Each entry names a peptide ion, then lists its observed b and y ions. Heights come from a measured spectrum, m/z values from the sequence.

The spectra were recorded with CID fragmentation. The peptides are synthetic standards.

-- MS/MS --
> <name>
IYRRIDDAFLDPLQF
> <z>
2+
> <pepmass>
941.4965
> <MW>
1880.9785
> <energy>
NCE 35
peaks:
• 1588.848 [2] = b13+
• 1475.764 [1] = b12+
• 1449.737 [2] = y12+
• 1378.711 [501] = b11+
• 1293.636 [2] = y11+
• 1263.684 [16] = b10+
• 1180.552 [1] = y10+
• 1150.600 [6] = b9+
• 1065.525 [30] = y9+
• 1003.532 [7] = b8+
• 950.498 [11] = y8+
• 932.495 [86] = b7+
• 879.461 [28] = y7+
• 858.957 [55] = b14++
• 817.468 [157] = b6+
• 803.423 [6] = y13++
• 738.386 [7] = b12++
• 732.393 [10] = y6+
• 725.372 [3] = y12++
• 702.441 [6] = b5+
• 689.859 [1000] = b11++
• 632.346 [38] = b10++
• 619.309 [19] = y5+
• 589.357 [13] = b4+
• 575.804 [26] = b9++
• 504.282 [228] = y4+
• 502.270 [6] = b8++
• 466.751 [80] = b7++
• 433.256 [4] = b3+
• 407.229 [8] = y3+
• 294.145 [22] = y2+
• 277.155 [18] = b2+

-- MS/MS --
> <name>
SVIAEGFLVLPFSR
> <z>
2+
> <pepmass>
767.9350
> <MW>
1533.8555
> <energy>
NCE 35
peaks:
• 1360.751 [6] = b13+
• 1348.762 [4] = y12+
• 1273.719 [8] = b12+
• 1235.678 [24] = y11+
• 1164.641 [33] = y10+
• 1126.651 [5] = b11+
• 1035.599 [99] = y9+
• 1029.598 [464] = b10+
• 978.577 [49] = y8+
• 916.514 [317] = b9+
• 831.509 [121] = y7+
• 817.445 [97] = b8+
• 724.419 [9] = y13++
• 718.425 [226] = y6+
• 704.361 [49] = b7+
• 674.885 [43] = y12++
• 619.356 [565] = y5+
• 618.343 [16] = y11++
• 582.824 [2] = y10++
• 557.293 [17] = b6+
• 518.303 [5] = y9++
• 506.272 [1000] = y4+
• 500.271 [17] = b5+
• 416.258 [1] = y7++
• 409.219 [6] = y3+
• 371.229 [10] = b4+
• 300.192 [8] = b3+
• 262.151 [6] = y2+

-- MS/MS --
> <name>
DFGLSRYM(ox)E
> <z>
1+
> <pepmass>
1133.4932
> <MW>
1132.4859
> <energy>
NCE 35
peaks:
• 1018.466 [1000] = y8+
• 986.440 [84] = b8+
• 871.398 [33] = y7+
• 839.405 [25] = b7+
• 814.376 [5] = y6+
• 701.292 [6] = y5+
• 676.341 [63] = b6+
• 614.260 [5] = y4+
• 520.240 [4] = b5+
• 458.159 [5] = y3+
• 433.208 [5] = b4+
• 320.124 [2] = b3+

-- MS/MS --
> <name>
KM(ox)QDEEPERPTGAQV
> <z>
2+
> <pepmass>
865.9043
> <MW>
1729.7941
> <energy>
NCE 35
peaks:
• 1613.722 [2] = b14+
• 1602.706 [53] = y14+
• 1485.664 [24] = b13+
• 1455.671 [114] = y13+
• 1414.627 [5] = b12+
• 1357.605 [29] = b11+
• 1327.612 [107] = y12+
• 1256.558 [2] = b10+
• 1212.585 [474] = y11+
• 1159.505 [125] = b9+
• 1083.543 [305] = y10+
• 1003.404 [110] = b8+
• 954.500 [1000] = y9+
• 874.361 [4] = b7+
• 857.448 [177] = y8+
• 807.365 [281] = b14++
• 801.857 [197] = y14++
• 777.308 [209] = b6+
• 743.336 [151] = b13++
• 728.405 [245] = y7+
• 728.339 [245] = y13++
• 707.817 [19] = b12++
• 679.306 [50] = b11++
• 664.310 [1] = y12++
• 648.266 [61] = b5+
• 606.796 [2] = y11++
• 572.304 [147] = y6+
• 519.223 [172] = b4+
• 502.205 [32] = b8++
• 477.754 [4] = y9++
• 475.251 [4] = y5+
• 429.227 [3] = y8++
• 404.196 [5] = b3+
• 374.203 [14] = y4+
• 317.182 [2] = y3+
• 276.138 [29] = b2+
• 246.145 [5] = y2+